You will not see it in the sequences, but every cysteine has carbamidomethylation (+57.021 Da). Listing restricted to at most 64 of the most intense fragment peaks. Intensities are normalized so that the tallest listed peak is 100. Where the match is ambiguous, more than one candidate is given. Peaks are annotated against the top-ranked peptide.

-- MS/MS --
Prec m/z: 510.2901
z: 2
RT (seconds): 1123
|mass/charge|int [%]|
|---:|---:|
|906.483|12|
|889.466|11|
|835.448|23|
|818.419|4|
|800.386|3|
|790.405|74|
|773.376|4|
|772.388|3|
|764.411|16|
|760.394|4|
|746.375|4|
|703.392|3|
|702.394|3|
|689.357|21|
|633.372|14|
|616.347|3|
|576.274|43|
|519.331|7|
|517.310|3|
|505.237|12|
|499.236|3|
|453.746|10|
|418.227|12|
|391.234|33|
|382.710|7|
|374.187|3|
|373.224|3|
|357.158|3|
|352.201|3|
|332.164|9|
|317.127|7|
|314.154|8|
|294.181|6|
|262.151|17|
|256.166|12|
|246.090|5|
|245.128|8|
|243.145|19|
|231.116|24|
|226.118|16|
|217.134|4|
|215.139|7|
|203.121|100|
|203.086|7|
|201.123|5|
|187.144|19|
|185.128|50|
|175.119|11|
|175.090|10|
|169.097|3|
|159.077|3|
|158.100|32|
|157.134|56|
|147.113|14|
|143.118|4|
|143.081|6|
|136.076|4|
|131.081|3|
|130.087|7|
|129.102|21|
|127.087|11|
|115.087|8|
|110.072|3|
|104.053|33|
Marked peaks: 147.11 -> y1 | 294.18 -> y2 | 391.23 -> y3 | 519.33 -> y4 | 633.37 -> y5 | 764.41 -> y6 | 382.71 -> y6²⁺ | 835.45 -> y7 | 418.23 -> y7²⁺ | 906.48 -> y8 | 453.75 -> y8²⁺ | 185.13 -> b2 | 256.17 -> b3 | 129.10 -> y1-H2O | 130.09 -> y1-NH3 | 373.22 -> y3-H2O | 616.35 -> y5-NH3 | 818.42 -> y7-NH3 | 889.47 -> y8-NH3 | 157.13 -> a2 | 317.13 -> int(AMN) | 374.19 -> int(MNK) | 104.05 -> immonium M
Ranked matches: {"LAAMNKPFK": "99%"}
Modified residues: none
Error: +2.2 ppm
Bonds covered: 8 of 8
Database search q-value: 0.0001
Taxon: Chlamydomonas reinhardtii
Order not shown by the fragments: none

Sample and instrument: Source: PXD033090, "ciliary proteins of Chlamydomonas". Species sampled: Chlamydomonas reinhardtii. The sample: strain: 21gr (CC-1690, mt+); genotype: wild type; material: cilia. The proteins had been digested by trypsin. Spectra were acquired by HCD fragmentation; the instrument was Q Exactive HF.